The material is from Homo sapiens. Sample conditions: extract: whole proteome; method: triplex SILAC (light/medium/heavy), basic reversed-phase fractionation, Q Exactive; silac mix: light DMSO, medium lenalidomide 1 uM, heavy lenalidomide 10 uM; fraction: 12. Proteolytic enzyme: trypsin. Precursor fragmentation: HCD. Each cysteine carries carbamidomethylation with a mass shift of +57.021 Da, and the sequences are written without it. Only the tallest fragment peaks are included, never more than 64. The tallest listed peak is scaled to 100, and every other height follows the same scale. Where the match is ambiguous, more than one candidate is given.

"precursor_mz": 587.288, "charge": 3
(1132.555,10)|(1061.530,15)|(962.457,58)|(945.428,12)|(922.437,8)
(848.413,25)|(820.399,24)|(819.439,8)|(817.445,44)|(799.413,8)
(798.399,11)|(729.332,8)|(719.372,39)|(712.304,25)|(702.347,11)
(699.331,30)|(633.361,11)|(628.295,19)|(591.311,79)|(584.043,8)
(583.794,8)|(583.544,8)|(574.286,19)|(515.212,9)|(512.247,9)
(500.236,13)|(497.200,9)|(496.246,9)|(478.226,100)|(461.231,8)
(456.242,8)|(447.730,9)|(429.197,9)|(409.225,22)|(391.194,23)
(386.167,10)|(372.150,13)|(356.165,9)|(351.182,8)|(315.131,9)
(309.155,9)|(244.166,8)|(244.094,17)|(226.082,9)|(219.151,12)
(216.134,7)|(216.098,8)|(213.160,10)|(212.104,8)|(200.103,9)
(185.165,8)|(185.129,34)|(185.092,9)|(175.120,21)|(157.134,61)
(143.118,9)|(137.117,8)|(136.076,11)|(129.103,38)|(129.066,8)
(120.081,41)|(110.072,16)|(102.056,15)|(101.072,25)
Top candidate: ALEDAQAVNEQLSSER
Conf.: 0.99
Molecular formula: C71H118N22O30; Share of listed intensity explained: 61%; Bond coverage: 12 of 15; Species: Homo sapiens; Order taken from the database: A1-L2, E3-D4, S14-E15
Peak assignments: y1 at 175.12, y3 at 391.19, y4 at 478.23, y5 at 591.31, y6 at 719.37, y7 at 848.41, y8 at 962.46, y9 at 1061.53, y10 at 1132.56, b2 at 185.13, b4 at 429.20, b5 at 500.24, b6 at 628.30, b7 at 699.33, b8 at 798.40, y5-NH3 at 574.29, y6-NH3 at 702.35, y6-H2O++ at 351.18, y8-NH3 at 945.43, a2 at 157.13, AQ internal at 200.10, NE-CO internal at 216.10, NE-H2O internal at 226.08, NE internal at 244.09, DAQ internal at 315.13, NEQ internal at 372.15, DAQA internal at 386.17, Imm-Q at 101.07, Imm-E at 102.06